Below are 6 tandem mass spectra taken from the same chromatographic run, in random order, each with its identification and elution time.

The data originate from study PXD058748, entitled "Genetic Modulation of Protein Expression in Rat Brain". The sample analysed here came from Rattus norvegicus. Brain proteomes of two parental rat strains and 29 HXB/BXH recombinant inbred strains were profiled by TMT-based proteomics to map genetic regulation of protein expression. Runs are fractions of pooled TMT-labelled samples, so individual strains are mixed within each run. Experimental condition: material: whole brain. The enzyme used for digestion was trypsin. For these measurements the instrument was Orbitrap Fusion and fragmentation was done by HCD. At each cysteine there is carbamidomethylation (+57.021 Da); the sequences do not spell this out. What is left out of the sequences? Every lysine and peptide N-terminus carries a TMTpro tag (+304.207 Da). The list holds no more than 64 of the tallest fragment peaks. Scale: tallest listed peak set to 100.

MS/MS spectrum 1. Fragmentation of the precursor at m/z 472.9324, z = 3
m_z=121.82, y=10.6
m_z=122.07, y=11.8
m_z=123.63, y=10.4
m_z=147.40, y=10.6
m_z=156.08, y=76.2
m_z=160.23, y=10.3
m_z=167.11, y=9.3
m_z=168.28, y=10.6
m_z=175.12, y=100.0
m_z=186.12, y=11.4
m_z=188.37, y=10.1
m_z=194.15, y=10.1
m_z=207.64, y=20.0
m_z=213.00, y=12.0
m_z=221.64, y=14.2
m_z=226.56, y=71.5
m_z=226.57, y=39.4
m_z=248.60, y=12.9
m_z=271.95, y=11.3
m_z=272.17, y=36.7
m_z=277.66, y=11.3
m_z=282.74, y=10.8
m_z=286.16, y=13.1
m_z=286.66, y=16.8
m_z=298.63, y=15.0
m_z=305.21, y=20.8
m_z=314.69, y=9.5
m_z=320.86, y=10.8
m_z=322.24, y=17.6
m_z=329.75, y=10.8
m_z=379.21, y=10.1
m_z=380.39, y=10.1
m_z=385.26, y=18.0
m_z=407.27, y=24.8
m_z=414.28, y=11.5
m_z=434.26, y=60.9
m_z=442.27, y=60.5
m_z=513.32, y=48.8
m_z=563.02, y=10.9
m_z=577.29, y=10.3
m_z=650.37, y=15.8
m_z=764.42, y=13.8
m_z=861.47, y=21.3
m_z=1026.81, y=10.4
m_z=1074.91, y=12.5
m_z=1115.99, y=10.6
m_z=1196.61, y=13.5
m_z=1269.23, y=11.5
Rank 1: HNPNHQLPR
Posterior probability: 0.99
Competing matches: none
Ions assigned:
m_z=121.82, y=10.6, ion=none
m_z=122.07, y=11.8, ion=none
m_z=123.63, y=10.4, ion=none
m_z=147.40, y=10.6, ion=none
m_z=156.08, y=76.2, ion=none
m_z=160.23, y=10.3, ion=none
m_z=167.11, y=9.3, ion=none
m_z=168.28, y=10.6, ion=none
m_z=175.12, y=100.0, ion=y1
m_z=186.12, y=11.4, ion=none
m_z=188.37, y=10.1, ion=none
m_z=194.15, y=10.1, ion=none
m_z=207.64, y=20.0, ion=none
m_z=213.00, y=12.0, ion=none
m_z=221.64, y=14.2, ion=b1 2+
m_z=226.56, y=71.5, ion=none
m_z=226.57, y=39.4, ion=none
m_z=248.60, y=12.9, ion=none
m_z=271.95, y=11.3, ion=none
m_z=272.17, y=36.7, ion=y2
m_z=277.66, y=11.3, ion=none
m_z=282.74, y=10.8, ion=none
m_z=286.16, y=13.1, ion=none
m_z=286.66, y=16.8, ion=none
m_z=298.63, y=15.0, ion=none
m_z=305.21, y=20.8, ion=cleaved tag
m_z=314.69, y=9.5, ion=none
m_z=320.86, y=10.8, ion=none
m_z=322.24, y=17.6, ion=none
m_z=329.75, y=10.8, ion=none
m_z=379.21, y=10.1, ion=internal HQL
m_z=380.39, y=10.1, ion=none
m_z=385.26, y=18.0, ion=y3
m_z=407.27, y=24.8, ion=none
m_z=414.28, y=11.5, ion=a1
m_z=434.26, y=60.9, ion=none
m_z=442.27, y=60.5, ion=b1
m_z=513.32, y=48.8, ion=y4
m_z=563.02, y=10.9, ion=none
m_z=577.29, y=10.3, ion=none
m_z=650.37, y=15.8, ion=y5
m_z=764.42, y=13.8, ion=y6
m_z=861.47, y=21.3, ion=y7
m_z=1026.81, y=10.4, ion=none
m_z=1074.91, y=12.5, ion=none
m_z=1115.99, y=10.6, ion=none
m_z=1196.61, y=13.5, ion=none
m_z=1269.23, y=11.5, ion=none
Retention time: 17.1 min

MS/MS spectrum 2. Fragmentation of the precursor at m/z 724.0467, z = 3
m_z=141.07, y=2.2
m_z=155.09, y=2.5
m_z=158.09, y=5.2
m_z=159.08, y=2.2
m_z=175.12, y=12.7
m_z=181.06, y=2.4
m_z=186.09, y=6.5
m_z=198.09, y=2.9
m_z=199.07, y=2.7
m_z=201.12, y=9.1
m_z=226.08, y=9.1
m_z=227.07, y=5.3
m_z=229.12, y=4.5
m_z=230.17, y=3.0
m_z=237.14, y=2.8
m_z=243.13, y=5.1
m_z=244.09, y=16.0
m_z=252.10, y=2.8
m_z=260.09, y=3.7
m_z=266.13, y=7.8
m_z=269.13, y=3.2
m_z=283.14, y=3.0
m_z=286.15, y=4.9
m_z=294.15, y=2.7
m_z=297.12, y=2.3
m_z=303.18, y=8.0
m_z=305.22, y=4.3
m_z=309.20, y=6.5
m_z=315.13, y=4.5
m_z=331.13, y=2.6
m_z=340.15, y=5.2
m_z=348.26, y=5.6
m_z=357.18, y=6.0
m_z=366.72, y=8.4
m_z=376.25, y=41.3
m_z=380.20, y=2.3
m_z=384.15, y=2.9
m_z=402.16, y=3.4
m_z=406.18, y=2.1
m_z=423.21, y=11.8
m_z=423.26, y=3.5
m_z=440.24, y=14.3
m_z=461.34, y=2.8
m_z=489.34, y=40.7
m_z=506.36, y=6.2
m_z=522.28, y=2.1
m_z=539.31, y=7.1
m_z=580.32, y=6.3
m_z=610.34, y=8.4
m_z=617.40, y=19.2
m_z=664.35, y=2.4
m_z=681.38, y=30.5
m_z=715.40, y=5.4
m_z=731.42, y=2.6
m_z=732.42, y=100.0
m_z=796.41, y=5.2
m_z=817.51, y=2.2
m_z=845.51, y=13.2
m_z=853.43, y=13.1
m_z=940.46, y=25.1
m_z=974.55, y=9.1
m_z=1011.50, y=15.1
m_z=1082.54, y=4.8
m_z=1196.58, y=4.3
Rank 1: ALQDLENAASGDAAVHQR
Posterior probability: 0.99
Competing matches: none
Ions assigned:
m_z=141.07, y=2.2, ion=internal AS-H2O
m_z=155.09, y=2.5, ion=none
m_z=158.09, y=5.2, ion=y1-NH3
m_z=159.08, y=2.2, ion=internal AS
m_z=175.12, y=12.7, ion=y1
m_z=181.06, y=2.4, ion=none
m_z=186.09, y=6.5, ion=internal NA
m_z=198.09, y=2.9, ion=none
m_z=199.07, y=2.7, ion=none
m_z=201.12, y=9.1, ion=internal DL-CO
m_z=226.08, y=9.1, ion=none
m_z=227.07, y=5.3, ion=none
m_z=229.12, y=4.5, ion=internal DL
m_z=230.17, y=3.0, ion=none
m_z=237.14, y=2.8, ion=internal VH
m_z=243.13, y=5.1, ion=internal LE
m_z=244.09, y=16.0, ion=internal QD
m_z=252.10, y=2.8, ion=none
m_z=260.09, y=3.7, ion=internal SGD
m_z=266.13, y=7.8, ion=internal HQ
m_z=269.13, y=3.2, ion=none
m_z=283.14, y=3.0, ion=none
m_z=286.15, y=4.9, ion=y2-NH3
m_z=294.15, y=2.7, ion=none
m_z=297.12, y=2.3, ion=internal ENA-H2O
m_z=303.18, y=8.0, ion=y2
m_z=305.22, y=4.3, ion=cleaved tag
m_z=309.20, y=6.5, ion=none
m_z=315.13, y=4.5, ion=internal ENA
m_z=331.13, y=2.6, ion=internal ASGD
m_z=340.15, y=5.2, ion=none
m_z=348.26, y=5.6, ion=a1
m_z=357.18, y=6.0, ion=internal LQD
m_z=366.72, y=8.4, ion=none
m_z=376.25, y=41.3, ion=b1
m_z=380.20, y=2.3, ion=none
m_z=384.15, y=2.9, ion=none
m_z=402.16, y=3.4, ion=none
m_z=406.18, y=2.1, ion=none
m_z=423.21, y=11.8, ion=y3-NH3
m_z=423.26, y=3.5, ion=none
m_z=440.24, y=14.3, ion=y3
m_z=461.34, y=2.8, ion=a2
m_z=489.34, y=40.7, ion=b2
m_z=506.36, y=6.2, ion=none
m_z=522.28, y=2.1, ion=y4-NH3
m_z=539.31, y=7.1, ion=y4
m_z=580.32, y=6.3, ion=none
m_z=610.34, y=8.4, ion=y5
m_z=617.40, y=19.2, ion=b3
m_z=664.35, y=2.4, ion=y6-NH3
m_z=681.38, y=30.5, ion=y6
m_z=715.40, y=5.4, ion=b4-NH3
m_z=731.42, y=2.6, ion=none
m_z=732.42, y=100.0, ion=b4
m_z=796.41, y=5.2, ion=y7
m_z=817.51, y=2.2, ion=a5
m_z=845.51, y=13.2, ion=b5
m_z=853.43, y=13.1, ion=y8
m_z=940.46, y=25.1, ion=y9
m_z=974.55, y=9.1, ion=b6
m_z=1011.50, y=15.1, ion=y10
m_z=1082.54, y=4.8, ion=y11
m_z=1196.58, y=4.3, ion=y12
Retention time: 95.0 min

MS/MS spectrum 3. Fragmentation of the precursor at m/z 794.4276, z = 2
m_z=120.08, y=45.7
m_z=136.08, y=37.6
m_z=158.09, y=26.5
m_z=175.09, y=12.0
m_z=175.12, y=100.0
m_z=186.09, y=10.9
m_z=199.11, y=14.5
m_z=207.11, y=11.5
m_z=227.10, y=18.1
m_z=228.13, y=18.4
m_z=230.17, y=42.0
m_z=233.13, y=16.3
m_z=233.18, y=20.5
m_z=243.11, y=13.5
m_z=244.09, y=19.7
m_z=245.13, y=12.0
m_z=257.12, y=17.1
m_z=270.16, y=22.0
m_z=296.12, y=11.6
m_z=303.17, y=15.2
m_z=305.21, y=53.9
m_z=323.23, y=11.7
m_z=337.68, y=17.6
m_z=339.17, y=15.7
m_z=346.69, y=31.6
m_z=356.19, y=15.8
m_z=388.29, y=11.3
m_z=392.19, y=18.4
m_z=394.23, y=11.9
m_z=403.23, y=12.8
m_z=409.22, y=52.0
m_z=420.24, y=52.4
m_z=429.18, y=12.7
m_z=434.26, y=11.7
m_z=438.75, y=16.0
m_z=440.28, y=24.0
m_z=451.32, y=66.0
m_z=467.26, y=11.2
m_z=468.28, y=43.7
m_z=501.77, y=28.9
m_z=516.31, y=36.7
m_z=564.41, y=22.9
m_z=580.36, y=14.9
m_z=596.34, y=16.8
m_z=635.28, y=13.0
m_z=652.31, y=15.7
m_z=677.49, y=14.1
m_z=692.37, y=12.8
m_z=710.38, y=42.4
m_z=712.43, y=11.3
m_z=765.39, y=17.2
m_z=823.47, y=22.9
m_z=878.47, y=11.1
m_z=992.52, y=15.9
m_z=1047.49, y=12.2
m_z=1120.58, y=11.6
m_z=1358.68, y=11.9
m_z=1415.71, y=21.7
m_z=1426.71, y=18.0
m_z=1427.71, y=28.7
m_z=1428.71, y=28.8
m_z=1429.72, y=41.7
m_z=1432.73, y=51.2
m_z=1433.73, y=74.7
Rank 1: YQNLLNEFSR
Posterior probability: 0.99
Competing matches: none
Ions assigned:
m_z=120.08, y=45.7, ion=Imm-F
m_z=136.08, y=37.6, ion=Imm-Y
m_z=158.09, y=26.5, ion=y1-NH3
m_z=175.09, y=12.0, ion=none
m_z=175.12, y=100.0, ion=y1
m_z=186.09, y=10.9, ion=none
m_z=199.11, y=14.5, ion=none
m_z=207.11, y=11.5, ion=none
m_z=227.10, y=18.1, ion=none
m_z=228.13, y=18.4, ion=none
m_z=230.17, y=42.0, ion=none
m_z=233.13, y=16.3, ion=none
m_z=233.18, y=20.5, ion=none
m_z=243.11, y=13.5, ion=none
m_z=244.09, y=19.7, ion=none
m_z=245.13, y=12.0, ion=y2-NH3
m_z=257.12, y=17.1, ion=none
m_z=270.16, y=22.0, ion=none
m_z=296.12, y=11.6, ion=none
m_z=303.17, y=15.2, ion=none
m_z=305.21, y=53.9, ion=cleaved tag
m_z=323.23, y=11.7, ion=none
m_z=337.68, y=17.6, ion=none
m_z=339.17, y=15.7, ion=none
m_z=346.69, y=31.6, ion=none
m_z=356.19, y=15.8, ion=internal QNL
m_z=388.29, y=11.3, ion=none
m_z=392.19, y=18.4, ion=y3-NH3
m_z=394.23, y=11.9, ion=none
m_z=403.23, y=12.8, ion=none
m_z=409.22, y=52.0, ion=y3
m_z=420.24, y=52.4, ion=none
m_z=429.18, y=12.7, ion=none
m_z=434.26, y=11.7, ion=none
m_z=438.75, y=16.0, ion=none
m_z=440.28, y=24.0, ion=a1
m_z=451.32, y=66.0, ion=none
m_z=467.26, y=11.2, ion=none
m_z=468.28, y=43.7, ion=b1
m_z=501.77, y=28.9, ion=none
m_z=516.31, y=36.7, ion=none
m_z=564.41, y=22.9, ion=none
m_z=580.36, y=14.9, ion=none
m_z=596.34, y=16.8, ion=b2
m_z=635.28, y=13.0, ion=y5-NH3
m_z=652.31, y=15.7, ion=y5
m_z=677.49, y=14.1, ion=none
m_z=692.37, y=12.8, ion=b3-H2O
m_z=710.38, y=42.4, ion=b3
m_z=712.43, y=11.3, ion=none
m_z=765.39, y=17.2, ion=y6
m_z=823.47, y=22.9, ion=b4
m_z=878.47, y=11.1, ion=y7
m_z=992.52, y=15.9, ion=y8
m_z=1047.49, y=12.2, ion=none
m_z=1120.58, y=11.6, ion=y9
m_z=1358.68, y=11.9, ion=none
m_z=1415.71, y=21.7, ion=none
m_z=1426.71, y=18.0, ion=none
m_z=1427.71, y=28.7, ion=none
m_z=1428.71, y=28.8, ion=none
m_z=1429.72, y=41.7, ion=none
m_z=1432.73, y=51.2, ion=none
m_z=1433.73, y=74.7, ion=none
Retention time: 103.2 min

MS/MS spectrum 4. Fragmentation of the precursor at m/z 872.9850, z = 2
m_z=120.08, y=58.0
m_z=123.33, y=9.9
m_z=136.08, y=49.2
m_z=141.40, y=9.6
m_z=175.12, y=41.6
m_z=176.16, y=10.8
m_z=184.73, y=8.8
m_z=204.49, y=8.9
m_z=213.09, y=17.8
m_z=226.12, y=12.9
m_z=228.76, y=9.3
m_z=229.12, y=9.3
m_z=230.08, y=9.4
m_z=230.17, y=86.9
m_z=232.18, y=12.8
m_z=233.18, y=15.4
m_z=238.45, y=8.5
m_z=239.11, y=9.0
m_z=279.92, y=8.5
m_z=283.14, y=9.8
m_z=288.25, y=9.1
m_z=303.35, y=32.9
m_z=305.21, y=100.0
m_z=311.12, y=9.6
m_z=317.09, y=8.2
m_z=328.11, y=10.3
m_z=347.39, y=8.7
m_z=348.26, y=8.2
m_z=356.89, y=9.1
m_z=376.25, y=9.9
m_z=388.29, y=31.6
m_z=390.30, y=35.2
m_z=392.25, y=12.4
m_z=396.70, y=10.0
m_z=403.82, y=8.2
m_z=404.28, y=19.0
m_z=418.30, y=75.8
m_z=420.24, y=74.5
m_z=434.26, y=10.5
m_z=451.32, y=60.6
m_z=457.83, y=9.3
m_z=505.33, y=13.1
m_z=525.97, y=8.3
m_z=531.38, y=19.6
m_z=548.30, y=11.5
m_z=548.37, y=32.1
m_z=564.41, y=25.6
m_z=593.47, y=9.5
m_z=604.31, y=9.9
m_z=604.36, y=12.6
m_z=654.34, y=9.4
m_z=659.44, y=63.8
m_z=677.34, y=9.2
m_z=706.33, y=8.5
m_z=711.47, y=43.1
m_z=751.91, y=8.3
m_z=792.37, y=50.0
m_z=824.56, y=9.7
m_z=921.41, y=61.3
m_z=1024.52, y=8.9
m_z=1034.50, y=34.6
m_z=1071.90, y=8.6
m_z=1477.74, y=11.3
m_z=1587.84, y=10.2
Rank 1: DQEDEIFKL
Posterior probability: 0.99
Competing matches: none
Ions assigned:
m_z=120.08, y=58.0, ion=Imm-F
m_z=123.33, y=9.9, ion=none
m_z=136.08, y=49.2, ion=none
m_z=141.40, y=9.6, ion=none
m_z=175.12, y=41.6, ion=none
m_z=176.16, y=10.8, ion=none
m_z=184.73, y=8.8, ion=none
m_z=204.49, y=8.9, ion=none
m_z=213.09, y=17.8, ion=none
m_z=226.12, y=12.9, ion=none
m_z=228.76, y=9.3, ion=none
m_z=229.12, y=9.3, ion=none
m_z=230.08, y=9.4, ion=none
m_z=230.17, y=86.9, ion=none
m_z=232.18, y=12.8, ion=none
m_z=233.18, y=15.4, ion=none
m_z=238.45, y=8.5, ion=none
m_z=239.11, y=9.0, ion=none
m_z=279.92, y=8.5, ion=none
m_z=283.14, y=9.8, ion=none
m_z=288.25, y=9.1, ion=none
m_z=303.35, y=32.9, ion=none
m_z=305.21, y=100.0, ion=cleaved tag
m_z=311.12, y=9.6, ion=none
m_z=317.09, y=8.2, ion=none
m_z=328.11, y=10.3, ion=none
m_z=347.39, y=8.7, ion=none
m_z=348.26, y=8.2, ion=none
m_z=356.89, y=9.1, ion=none
m_z=376.25, y=9.9, ion=none
m_z=388.29, y=31.6, ion=none
m_z=390.30, y=35.2, ion=none
m_z=392.25, y=12.4, ion=a1
m_z=396.70, y=10.0, ion=none
m_z=403.82, y=8.2, ion=none
m_z=404.28, y=19.0, ion=none
m_z=418.30, y=75.8, ion=none
m_z=420.24, y=74.5, ion=b1
m_z=434.26, y=10.5, ion=none
m_z=451.32, y=60.6, ion=none
m_z=457.83, y=9.3, ion=none
m_z=505.33, y=13.1, ion=none
m_z=525.97, y=8.3, ion=none
m_z=531.38, y=19.6, ion=none
m_z=548.30, y=11.5, ion=b2
m_z=548.37, y=32.1, ion=none
m_z=564.41, y=25.6, ion=y2
m_z=593.47, y=9.5, ion=none
m_z=604.31, y=9.9, ion=none
m_z=604.36, y=12.6, ion=none
m_z=654.34, y=9.4, ion=none
m_z=659.44, y=63.8, ion=none
m_z=677.34, y=9.2, ion=b3
m_z=706.33, y=8.5, ion=none
m_z=711.47, y=43.1, ion=y3
m_z=751.91, y=8.3, ion=none
m_z=792.37, y=50.0, ion=b4
m_z=824.56, y=9.7, ion=y4
m_z=921.41, y=61.3, ion=b5
m_z=1024.52, y=8.9, ion=none
m_z=1034.50, y=34.6, ion=b6
m_z=1071.90, y=8.6, ion=none
m_z=1477.74, y=11.3, ion=none
m_z=1587.84, y=10.2, ion=none
Retention time: 104.1 min

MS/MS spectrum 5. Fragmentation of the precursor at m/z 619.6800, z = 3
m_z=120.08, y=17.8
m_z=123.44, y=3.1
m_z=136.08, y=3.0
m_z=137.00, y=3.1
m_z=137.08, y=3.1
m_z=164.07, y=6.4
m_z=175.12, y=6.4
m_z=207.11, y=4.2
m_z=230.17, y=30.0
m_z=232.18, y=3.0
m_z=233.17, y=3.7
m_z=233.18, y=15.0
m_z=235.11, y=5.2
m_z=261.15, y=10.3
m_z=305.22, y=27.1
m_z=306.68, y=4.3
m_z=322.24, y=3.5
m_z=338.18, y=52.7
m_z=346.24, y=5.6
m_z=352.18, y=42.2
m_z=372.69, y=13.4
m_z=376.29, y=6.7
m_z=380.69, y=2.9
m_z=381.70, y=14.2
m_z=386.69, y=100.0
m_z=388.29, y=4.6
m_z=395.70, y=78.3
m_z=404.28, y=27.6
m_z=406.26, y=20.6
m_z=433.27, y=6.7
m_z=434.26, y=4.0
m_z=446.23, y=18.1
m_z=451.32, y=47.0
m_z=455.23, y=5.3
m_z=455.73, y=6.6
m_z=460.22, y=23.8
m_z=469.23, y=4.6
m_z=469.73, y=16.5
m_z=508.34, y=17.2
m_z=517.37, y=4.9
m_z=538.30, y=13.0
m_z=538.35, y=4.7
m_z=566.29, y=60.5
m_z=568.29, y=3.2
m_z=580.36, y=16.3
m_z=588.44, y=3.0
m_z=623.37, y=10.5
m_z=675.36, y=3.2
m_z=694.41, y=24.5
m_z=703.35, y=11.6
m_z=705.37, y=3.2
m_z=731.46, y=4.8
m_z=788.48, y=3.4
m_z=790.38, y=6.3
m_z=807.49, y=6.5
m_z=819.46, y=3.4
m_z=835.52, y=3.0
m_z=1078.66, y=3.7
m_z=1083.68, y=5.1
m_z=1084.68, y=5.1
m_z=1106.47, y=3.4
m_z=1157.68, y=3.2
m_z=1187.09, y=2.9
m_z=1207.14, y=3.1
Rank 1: TCHSFIINEK
Posterior probability: 0.99
Competing matches: none
Ions assigned:
m_z=120.08, y=17.8, ion=Imm-F
m_z=123.44, y=3.1, ion=none
m_z=136.08, y=3.0, ion=none
m_z=137.00, y=3.1, ion=none
m_z=137.08, y=3.1, ion=none
m_z=164.07, y=6.4, ion=none
m_z=175.12, y=6.4, ion=none
m_z=207.11, y=4.2, ion=internal SF-CO
m_z=230.17, y=30.0, ion=none
m_z=232.18, y=3.0, ion=none
m_z=233.17, y=3.7, ion=none
m_z=233.18, y=15.0, ion=none
m_z=235.11, y=5.2, ion=internal SF
m_z=261.15, y=10.3, ion=none
m_z=305.22, y=27.1, ion=cleaved tag
m_z=306.68, y=4.3, ion=none
m_z=322.24, y=3.5, ion=none
m_z=338.18, y=52.7, ion=none
m_z=346.24, y=5.6, ion=none
m_z=352.18, y=42.2, ion=b3 2+
m_z=372.69, y=13.4, ion=none
m_z=376.29, y=6.7, ion=none
m_z=380.69, y=2.9, ion=none
m_z=381.70, y=14.2, ion=none
m_z=386.69, y=100.0, ion=b4-H2O 2+
m_z=388.29, y=4.6, ion=none
m_z=395.70, y=78.3, ion=b4 2+
m_z=404.28, y=27.6, ion=none
m_z=406.26, y=20.6, ion=b1
m_z=433.27, y=6.7, ion=none
m_z=434.26, y=4.0, ion=none
m_z=446.23, y=18.1, ion=none
m_z=451.32, y=47.0, ion=y1
m_z=455.23, y=5.3, ion=none
m_z=455.73, y=6.6, ion=none
m_z=460.22, y=23.8, ion=b5-H2O 2+
m_z=469.23, y=4.6, ion=b5 2+
m_z=469.73, y=16.5, ion=none
m_z=508.34, y=17.2, ion=none
m_z=517.37, y=4.9, ion=none
m_z=538.30, y=13.0, ion=a2
m_z=538.35, y=4.7, ion=none
m_z=566.29, y=60.5, ion=b2
m_z=568.29, y=3.2, ion=none
m_z=580.36, y=16.3, ion=y2
m_z=588.44, y=3.0, ion=none
m_z=623.37, y=10.5, ion=none
m_z=675.36, y=3.2, ion=a3
m_z=694.41, y=24.5, ion=y3
m_z=703.35, y=11.6, ion=b3
m_z=705.37, y=3.2, ion=none
m_z=731.46, y=4.8, ion=none
m_z=788.48, y=3.4, ion=none
m_z=790.38, y=6.3, ion=b4
m_z=807.49, y=6.5, ion=y4
m_z=819.46, y=3.4, ion=none
m_z=835.52, y=3.0, ion=none
m_z=1078.66, y=3.7, ion=none
m_z=1083.68, y=5.1, ion=none
m_z=1084.68, y=5.1, ion=none
m_z=1106.47, y=3.4, ion=none
m_z=1157.68, y=3.2, ion=none
m_z=1187.09, y=2.9, ion=none
m_z=1207.14, y=3.1, ion=none
Retention time: 80.2 min

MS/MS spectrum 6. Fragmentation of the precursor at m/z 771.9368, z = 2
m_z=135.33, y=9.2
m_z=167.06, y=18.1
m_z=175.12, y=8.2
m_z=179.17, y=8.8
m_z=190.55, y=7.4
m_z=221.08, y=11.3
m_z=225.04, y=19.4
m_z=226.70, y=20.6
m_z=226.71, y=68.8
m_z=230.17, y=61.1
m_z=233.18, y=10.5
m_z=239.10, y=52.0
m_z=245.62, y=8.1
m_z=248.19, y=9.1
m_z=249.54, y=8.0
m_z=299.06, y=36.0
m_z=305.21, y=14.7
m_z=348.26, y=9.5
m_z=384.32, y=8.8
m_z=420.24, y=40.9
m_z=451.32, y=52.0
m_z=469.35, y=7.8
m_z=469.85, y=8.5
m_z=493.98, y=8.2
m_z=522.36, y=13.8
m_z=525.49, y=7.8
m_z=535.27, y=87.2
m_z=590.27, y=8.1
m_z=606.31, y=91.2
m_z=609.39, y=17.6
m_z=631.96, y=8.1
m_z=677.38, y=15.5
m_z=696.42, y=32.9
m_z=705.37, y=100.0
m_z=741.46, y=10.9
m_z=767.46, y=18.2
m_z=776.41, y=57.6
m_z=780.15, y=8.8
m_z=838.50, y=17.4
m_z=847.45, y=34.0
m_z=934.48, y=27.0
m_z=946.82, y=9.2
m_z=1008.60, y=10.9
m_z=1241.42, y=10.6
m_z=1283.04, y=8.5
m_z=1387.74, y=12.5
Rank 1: DDAVAASSAK
Posterior probability: 0.99
Competing matches: none
Ions assigned:
m_z=135.33, y=9.2, ion=none
m_z=167.06, y=18.1, ion=none
m_z=175.12, y=8.2, ion=none
m_z=179.17, y=8.8, ion=none
m_z=190.55, y=7.4, ion=none
m_z=221.08, y=11.3, ion=none
m_z=225.04, y=19.4, ion=none
m_z=226.70, y=20.6, ion=none
m_z=226.71, y=68.8, ion=none
m_z=230.17, y=61.1, ion=none
m_z=233.18, y=10.5, ion=none
m_z=239.10, y=52.0, ion=none
m_z=245.62, y=8.1, ion=none
m_z=248.19, y=9.1, ion=none
m_z=249.54, y=8.0, ion=none
m_z=299.06, y=36.0, ion=none
m_z=305.21, y=14.7, ion=cleaved tag
m_z=348.26, y=9.5, ion=none
m_z=384.32, y=8.8, ion=none
m_z=420.24, y=40.9, ion=b1
m_z=451.32, y=52.0, ion=y1
m_z=469.35, y=7.8, ion=none
m_z=469.85, y=8.5, ion=none
m_z=493.98, y=8.2, ion=none
m_z=522.36, y=13.8, ion=y2
m_z=525.49, y=7.8, ion=none
m_z=535.27, y=87.2, ion=b2
m_z=590.27, y=8.1, ion=none
m_z=606.31, y=91.2, ion=b3
m_z=609.39, y=17.6, ion=y3
m_z=631.96, y=8.1, ion=none
m_z=677.38, y=15.5, ion=a4
m_z=696.42, y=32.9, ion=y4
m_z=705.37, y=100.0, ion=b4
m_z=741.46, y=10.9, ion=none
m_z=767.46, y=18.2, ion=y5
m_z=776.41, y=57.6, ion=b5
m_z=780.15, y=8.8, ion=none
m_z=838.50, y=17.4, ion=y6
m_z=847.45, y=34.0, ion=b6
m_z=934.48, y=27.0, ion=b7
m_z=946.82, y=9.2, ion=none
m_z=1008.60, y=10.9, ion=y8
m_z=1241.42, y=10.6, ion=none
m_z=1283.04, y=8.5, ion=none
m_z=1387.74, y=12.5, ion=none
Retention time: 56.1 min